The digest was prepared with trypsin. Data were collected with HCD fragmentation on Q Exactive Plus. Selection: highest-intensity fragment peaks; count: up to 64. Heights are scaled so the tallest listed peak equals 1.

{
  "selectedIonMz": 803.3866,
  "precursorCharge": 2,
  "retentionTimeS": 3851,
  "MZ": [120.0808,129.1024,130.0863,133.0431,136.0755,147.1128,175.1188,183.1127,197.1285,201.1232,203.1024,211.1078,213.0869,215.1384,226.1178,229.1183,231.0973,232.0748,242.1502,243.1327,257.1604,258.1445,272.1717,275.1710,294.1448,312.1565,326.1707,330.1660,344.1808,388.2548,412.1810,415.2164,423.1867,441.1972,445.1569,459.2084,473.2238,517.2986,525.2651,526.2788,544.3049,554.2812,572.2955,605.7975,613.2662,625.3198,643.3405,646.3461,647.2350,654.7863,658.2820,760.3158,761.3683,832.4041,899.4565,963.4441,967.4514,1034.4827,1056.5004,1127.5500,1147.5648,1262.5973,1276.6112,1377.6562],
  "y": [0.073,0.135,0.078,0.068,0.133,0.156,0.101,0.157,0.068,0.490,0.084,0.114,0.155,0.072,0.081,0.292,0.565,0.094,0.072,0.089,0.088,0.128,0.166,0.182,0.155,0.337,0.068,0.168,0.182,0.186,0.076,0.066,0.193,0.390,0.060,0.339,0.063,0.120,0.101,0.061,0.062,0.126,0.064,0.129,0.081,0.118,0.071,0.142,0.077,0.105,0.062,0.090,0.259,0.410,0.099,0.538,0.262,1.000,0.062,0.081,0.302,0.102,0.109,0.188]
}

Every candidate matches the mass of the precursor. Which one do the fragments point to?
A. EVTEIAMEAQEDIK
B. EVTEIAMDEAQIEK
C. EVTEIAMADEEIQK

C.

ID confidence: 0.99
Assigned peaks:
ion	m/z
y1	147.11
y2	275.17
y3	388.25
y4	517.30
y5	646.35
y6	761.37
y7	832.40
y8	963.44
y9	1034.48
y10	1147.56
y11	1276.61
y12	1377.66
b2	229.12
b3	330.17
b4	459.21
b5	572.30
y1-18	129.10
y1-17	130.09
y2-18	257.16
y2-17	258.14
y8-18(2+)	473.22
b2-18	211.11
b3-18	312.16
b4-18	441.20
b5-18	554.28
b6-18	625.32
a2	201.12
TE-28 internal	203.10
TE-18 internal	213.09
EI-28 internal	215.14
TE internal	231.10
IQ internal	242.15
EI internal	243.13
TEI-18 internal	326.17
TEI internal	344.18
TEIA internal	415.22
ADEE internal	445.16